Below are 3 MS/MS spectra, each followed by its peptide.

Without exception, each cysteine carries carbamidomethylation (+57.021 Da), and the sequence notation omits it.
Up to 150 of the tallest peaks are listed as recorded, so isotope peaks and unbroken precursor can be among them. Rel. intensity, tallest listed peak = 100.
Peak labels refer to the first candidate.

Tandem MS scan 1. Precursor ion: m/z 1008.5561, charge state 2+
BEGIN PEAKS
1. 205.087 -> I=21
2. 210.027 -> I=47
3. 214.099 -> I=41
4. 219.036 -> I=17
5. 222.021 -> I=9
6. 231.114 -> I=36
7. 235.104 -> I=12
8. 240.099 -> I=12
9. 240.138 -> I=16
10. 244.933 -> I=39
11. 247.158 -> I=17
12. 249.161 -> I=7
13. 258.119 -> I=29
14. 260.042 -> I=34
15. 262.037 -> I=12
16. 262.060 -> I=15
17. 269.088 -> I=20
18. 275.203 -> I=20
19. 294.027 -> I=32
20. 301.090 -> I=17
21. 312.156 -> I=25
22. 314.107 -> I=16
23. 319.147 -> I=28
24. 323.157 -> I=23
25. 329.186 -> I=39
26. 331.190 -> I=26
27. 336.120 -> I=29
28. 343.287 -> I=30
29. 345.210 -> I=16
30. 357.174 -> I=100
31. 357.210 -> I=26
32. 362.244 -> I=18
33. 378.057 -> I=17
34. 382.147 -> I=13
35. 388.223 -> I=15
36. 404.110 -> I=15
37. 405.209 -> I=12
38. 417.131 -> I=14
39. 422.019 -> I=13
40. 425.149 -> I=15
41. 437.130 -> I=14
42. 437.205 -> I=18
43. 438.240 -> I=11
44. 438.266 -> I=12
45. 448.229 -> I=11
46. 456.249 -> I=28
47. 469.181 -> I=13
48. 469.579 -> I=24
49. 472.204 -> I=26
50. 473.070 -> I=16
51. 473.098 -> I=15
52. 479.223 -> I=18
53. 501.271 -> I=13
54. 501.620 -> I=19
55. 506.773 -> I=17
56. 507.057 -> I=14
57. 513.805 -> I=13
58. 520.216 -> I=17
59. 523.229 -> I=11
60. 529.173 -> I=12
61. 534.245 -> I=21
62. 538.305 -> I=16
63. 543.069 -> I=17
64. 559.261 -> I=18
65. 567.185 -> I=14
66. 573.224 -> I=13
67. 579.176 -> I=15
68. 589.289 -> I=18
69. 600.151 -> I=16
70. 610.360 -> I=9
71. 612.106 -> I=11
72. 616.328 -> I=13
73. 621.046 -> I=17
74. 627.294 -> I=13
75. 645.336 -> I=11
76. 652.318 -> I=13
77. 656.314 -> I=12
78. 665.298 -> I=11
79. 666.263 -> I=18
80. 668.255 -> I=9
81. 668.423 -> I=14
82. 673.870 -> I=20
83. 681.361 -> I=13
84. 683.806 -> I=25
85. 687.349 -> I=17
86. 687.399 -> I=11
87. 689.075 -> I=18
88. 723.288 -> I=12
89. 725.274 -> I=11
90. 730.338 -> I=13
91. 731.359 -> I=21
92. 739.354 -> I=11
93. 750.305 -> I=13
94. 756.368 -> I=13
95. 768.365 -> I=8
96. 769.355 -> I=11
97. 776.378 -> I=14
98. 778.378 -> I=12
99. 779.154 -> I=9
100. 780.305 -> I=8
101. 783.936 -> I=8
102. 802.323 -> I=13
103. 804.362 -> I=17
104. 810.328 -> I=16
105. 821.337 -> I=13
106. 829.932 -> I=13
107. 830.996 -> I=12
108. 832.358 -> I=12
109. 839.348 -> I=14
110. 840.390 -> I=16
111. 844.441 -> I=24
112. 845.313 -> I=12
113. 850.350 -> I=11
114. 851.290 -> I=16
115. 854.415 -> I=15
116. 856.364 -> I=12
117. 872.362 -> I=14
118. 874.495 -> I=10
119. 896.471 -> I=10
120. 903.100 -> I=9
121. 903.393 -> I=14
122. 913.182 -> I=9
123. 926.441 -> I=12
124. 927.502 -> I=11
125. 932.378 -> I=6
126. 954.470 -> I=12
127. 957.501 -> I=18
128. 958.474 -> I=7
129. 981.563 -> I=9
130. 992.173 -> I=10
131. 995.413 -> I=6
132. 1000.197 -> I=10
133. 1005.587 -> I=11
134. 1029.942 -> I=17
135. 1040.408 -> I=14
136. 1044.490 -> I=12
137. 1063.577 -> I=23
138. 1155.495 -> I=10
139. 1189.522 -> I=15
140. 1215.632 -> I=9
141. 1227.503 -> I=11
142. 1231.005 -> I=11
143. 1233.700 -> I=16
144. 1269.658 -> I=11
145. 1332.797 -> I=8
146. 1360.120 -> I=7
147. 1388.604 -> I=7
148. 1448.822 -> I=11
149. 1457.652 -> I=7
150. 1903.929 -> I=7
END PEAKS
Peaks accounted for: 240.099: b3-H2O | 275.203: y2 | 329.186: a4 | 345.210: y3-NH3 | 357.174: b4 | 362.244: y3 | 438.240: b5-H2O | 456.249: b5 | 687.399: y6 | 1063.577: y9 | 1233.700: y11
Peptide call: EGAVVIDVGINYVPDISKK
Match confidence: good, 90%
Chemical formula: C91H150N22O29
Monoisotopic mass: 2015.0939 Da
Matched intensity: 12%
Neutral mass: 2015.098 Da

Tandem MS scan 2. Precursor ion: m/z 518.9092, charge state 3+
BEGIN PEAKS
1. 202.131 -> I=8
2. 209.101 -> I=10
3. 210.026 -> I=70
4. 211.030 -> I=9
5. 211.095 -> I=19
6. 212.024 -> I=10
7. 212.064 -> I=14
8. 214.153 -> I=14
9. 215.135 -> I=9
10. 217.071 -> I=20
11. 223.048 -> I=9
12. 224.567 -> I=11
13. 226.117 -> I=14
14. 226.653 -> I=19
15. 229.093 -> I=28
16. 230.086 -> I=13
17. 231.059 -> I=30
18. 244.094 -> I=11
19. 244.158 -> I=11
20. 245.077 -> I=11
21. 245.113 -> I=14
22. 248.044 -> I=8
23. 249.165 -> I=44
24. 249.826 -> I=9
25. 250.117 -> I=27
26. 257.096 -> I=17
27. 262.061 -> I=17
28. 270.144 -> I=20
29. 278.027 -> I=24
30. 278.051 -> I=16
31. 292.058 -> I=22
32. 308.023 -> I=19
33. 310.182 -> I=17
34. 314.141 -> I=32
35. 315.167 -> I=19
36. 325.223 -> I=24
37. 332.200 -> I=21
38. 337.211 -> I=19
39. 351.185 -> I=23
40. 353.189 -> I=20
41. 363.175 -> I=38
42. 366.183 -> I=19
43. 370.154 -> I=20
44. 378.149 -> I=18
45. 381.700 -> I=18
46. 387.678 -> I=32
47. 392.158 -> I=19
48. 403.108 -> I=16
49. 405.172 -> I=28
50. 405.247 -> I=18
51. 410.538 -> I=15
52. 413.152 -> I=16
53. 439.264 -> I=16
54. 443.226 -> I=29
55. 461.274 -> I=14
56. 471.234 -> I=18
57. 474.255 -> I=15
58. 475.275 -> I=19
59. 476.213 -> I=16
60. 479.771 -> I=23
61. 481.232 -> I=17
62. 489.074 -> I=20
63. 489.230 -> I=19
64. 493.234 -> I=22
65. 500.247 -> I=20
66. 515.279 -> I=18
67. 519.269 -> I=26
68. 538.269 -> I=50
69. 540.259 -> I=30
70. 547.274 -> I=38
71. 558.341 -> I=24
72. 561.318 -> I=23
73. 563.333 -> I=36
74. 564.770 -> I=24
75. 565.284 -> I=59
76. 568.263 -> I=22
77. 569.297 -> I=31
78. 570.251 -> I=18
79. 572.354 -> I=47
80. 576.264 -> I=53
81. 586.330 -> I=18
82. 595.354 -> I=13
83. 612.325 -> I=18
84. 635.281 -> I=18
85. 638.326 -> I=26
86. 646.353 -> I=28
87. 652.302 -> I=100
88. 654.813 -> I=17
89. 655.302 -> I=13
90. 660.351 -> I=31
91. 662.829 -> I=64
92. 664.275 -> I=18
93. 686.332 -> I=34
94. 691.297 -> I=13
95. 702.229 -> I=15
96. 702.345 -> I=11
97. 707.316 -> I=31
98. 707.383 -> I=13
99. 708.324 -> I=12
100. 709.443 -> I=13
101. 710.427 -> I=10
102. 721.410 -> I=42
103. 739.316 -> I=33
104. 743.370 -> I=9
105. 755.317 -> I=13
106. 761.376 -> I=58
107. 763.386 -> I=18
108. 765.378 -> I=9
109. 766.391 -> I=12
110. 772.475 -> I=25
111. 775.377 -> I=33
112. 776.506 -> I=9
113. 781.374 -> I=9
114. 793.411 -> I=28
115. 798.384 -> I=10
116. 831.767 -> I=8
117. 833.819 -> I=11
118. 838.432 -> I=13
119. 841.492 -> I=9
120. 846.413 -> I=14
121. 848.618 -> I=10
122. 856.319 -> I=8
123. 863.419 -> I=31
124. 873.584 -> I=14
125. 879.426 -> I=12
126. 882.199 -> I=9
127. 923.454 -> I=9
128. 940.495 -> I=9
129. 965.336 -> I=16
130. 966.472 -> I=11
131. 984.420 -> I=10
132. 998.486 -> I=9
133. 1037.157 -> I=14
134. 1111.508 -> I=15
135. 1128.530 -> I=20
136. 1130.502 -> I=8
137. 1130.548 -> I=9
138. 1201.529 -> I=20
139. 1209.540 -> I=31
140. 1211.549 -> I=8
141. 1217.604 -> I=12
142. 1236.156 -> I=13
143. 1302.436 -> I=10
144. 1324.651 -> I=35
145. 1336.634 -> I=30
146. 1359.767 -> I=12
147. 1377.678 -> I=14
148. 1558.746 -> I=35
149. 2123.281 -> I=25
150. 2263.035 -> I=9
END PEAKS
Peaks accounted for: 231.059: b2 | 315.167: y3-NH3 | 443.226: y4-H2O | 564.770: y9++ | 576.264: y5 | 652.302: b6-NH3 | 662.829: y11++ | 739.316: y6 | 798.384: b7-H2O | 1111.508: y9-NH3 | 1128.530: y9 | 1324.651: y11
Peptide call: DDPVKNFYDENAK
Match confidence: good, 90%
Chemical formula: C68H99N17O25
Monoisotopic mass: 1553.6998 Da
Matched intensity: 14%
Neutral mass: 1553.706 Da

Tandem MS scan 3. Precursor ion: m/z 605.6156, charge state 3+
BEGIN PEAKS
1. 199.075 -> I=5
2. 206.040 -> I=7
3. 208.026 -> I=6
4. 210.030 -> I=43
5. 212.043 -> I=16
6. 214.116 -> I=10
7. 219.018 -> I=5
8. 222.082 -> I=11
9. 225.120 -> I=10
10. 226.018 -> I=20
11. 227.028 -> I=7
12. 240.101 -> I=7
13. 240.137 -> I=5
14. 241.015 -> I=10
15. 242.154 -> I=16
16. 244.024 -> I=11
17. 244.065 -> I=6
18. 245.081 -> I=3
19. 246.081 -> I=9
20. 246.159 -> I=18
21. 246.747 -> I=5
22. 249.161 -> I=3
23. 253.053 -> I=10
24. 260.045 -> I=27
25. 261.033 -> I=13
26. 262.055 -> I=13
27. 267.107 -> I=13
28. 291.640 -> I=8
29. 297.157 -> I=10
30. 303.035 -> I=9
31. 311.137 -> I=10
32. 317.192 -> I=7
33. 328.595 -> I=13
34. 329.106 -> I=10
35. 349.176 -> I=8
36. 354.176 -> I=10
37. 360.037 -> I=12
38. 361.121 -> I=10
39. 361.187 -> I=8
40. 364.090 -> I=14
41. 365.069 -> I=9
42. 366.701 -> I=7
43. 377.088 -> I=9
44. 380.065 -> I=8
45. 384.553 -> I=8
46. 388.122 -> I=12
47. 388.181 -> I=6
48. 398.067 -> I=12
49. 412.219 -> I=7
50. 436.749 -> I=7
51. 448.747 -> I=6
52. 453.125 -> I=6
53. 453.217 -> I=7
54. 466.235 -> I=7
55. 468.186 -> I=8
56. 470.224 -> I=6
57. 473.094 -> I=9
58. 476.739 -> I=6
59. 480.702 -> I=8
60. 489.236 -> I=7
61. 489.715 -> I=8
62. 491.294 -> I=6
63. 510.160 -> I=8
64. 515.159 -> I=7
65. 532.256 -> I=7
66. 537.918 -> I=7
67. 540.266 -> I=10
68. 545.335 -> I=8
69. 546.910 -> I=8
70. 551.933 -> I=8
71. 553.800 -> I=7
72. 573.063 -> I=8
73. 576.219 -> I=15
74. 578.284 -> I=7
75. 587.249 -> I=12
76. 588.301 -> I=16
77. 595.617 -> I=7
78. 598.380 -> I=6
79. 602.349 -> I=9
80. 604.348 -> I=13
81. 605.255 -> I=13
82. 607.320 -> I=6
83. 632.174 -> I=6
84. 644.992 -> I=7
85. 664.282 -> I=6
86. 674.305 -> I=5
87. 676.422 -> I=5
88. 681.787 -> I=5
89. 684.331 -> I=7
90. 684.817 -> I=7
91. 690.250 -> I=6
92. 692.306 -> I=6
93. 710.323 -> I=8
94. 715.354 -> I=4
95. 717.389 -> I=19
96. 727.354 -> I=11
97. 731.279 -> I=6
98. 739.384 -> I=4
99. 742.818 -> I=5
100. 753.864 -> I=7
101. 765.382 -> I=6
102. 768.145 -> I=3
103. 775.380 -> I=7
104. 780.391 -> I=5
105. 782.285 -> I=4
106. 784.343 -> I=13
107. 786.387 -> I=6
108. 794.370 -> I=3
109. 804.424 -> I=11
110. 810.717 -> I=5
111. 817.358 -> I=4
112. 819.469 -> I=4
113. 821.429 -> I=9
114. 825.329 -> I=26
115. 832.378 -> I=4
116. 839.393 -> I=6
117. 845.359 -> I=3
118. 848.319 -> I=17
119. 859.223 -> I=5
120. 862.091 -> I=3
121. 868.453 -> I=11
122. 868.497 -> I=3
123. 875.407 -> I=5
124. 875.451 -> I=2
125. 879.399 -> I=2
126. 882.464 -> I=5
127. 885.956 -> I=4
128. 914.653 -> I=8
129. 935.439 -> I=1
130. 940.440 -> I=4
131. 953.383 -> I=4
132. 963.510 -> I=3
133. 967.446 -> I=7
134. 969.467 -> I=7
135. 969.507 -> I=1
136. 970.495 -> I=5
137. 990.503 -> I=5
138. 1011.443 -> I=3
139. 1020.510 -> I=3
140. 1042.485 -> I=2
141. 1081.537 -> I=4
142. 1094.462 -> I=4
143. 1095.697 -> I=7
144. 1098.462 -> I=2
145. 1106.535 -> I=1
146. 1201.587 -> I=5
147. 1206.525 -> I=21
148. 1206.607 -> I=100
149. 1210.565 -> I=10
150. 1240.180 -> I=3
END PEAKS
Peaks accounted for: 468.186: b4 | 692.306: b6-H2O | 717.389: y6 | 784.343: b13++ | 804.424: y7 | 825.329: b7 | 839.393: y14++ | 990.503: y8 | 1098.462: b9
Peptide call: HTNDIEDWSNNIQTK
Match confidence: good, 90%
Chemical formula: C76H115N23O29
Monoisotopic mass: 1813.8231 Da
Matched intensity: 7%
Neutral mass: 1813.825 Da

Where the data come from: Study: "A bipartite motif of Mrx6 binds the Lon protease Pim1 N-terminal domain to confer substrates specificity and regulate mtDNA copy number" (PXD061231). organism=Saccharomyces cerevisiae. Enzymatic digestion was performed using trypsin. Tandem mass spectra were obtained on impact II. Note that fragments of known charge are reported as if singly charged.